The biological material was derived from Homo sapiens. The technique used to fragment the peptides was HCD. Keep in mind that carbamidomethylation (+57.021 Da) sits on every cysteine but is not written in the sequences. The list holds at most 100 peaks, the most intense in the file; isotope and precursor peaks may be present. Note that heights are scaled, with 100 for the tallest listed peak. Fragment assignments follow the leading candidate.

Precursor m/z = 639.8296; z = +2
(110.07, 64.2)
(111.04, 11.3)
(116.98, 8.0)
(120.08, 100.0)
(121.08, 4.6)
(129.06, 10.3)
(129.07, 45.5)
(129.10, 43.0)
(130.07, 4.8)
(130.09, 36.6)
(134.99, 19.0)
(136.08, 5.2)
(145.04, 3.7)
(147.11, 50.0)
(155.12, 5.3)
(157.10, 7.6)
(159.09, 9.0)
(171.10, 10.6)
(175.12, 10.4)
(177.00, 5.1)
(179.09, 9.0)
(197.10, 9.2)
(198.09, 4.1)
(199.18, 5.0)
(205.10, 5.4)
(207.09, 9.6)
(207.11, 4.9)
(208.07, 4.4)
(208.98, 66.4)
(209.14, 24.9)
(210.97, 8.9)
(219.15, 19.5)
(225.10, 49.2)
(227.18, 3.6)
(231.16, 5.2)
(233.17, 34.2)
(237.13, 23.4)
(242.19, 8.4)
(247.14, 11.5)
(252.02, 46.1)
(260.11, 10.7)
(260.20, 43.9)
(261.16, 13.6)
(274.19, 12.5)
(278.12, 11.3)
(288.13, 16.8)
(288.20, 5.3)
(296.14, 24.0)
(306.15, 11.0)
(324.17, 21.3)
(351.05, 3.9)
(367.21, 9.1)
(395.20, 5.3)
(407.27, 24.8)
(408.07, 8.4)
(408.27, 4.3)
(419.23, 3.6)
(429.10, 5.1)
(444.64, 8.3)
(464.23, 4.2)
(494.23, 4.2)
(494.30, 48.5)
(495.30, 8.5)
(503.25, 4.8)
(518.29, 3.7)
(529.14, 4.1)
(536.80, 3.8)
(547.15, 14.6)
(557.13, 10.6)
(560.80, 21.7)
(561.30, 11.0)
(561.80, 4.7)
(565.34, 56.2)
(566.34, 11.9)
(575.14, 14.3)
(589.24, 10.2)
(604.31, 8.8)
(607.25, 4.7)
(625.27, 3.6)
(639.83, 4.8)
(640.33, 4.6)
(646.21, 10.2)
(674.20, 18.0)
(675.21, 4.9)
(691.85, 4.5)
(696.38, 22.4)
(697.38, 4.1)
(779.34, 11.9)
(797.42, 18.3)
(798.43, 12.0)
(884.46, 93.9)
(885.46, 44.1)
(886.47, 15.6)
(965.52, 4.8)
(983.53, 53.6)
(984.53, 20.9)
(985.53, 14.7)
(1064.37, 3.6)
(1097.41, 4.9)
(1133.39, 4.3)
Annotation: y1 +K 147.11, y2 +L 260.20, y3 +F 407.27, y4 +S 494.30, y5 +A 565.34, y7 +TM 797.42, y8 +S 884.46, y9 +V 983.53, y10++ +H 560.80, y11++ +S 604.31, b3 +ASH 296.14, b4 +V 395.20, y1-H2O 129.10, y1-NH3 130.09, y2-H2O 242.19, b3-H2O 278.12, b5-H2O 464.23, a4 367.21, precursor++ 639.83, int. SH-CO 197.10, int. SH-H2O 207.09, int. HV-CO 209.14, int. SH 225.10, int. FL-CO 233.17, int. HV 237.13, int. FL 261.16, int. SHV 324.17, int. ASFL 419.23, H immonium 110.07, F immonium 120.08, F immonium iso1 121.08, y3 iso1 408.27, y4 iso1 495.30, y10++ iso1 561.30, y10++ iso2 561.80, y5 iso1 566.34, precursor++ iso1 640.33, y7 iso1 798.43, y8 iso1 885.46, y8 iso2 886.47, y9 iso1 984.53, y9 iso2 985.53
ID: ASHVSTMASFLK, almost certain, 99%
Elemental formula: C56H91N15O17S
Monoisotopic mass: 1277.6438 Da
Precursor mass error: +0.7 ppm
Organism: Homo sapiens
Neutral mass: 1277.645 Da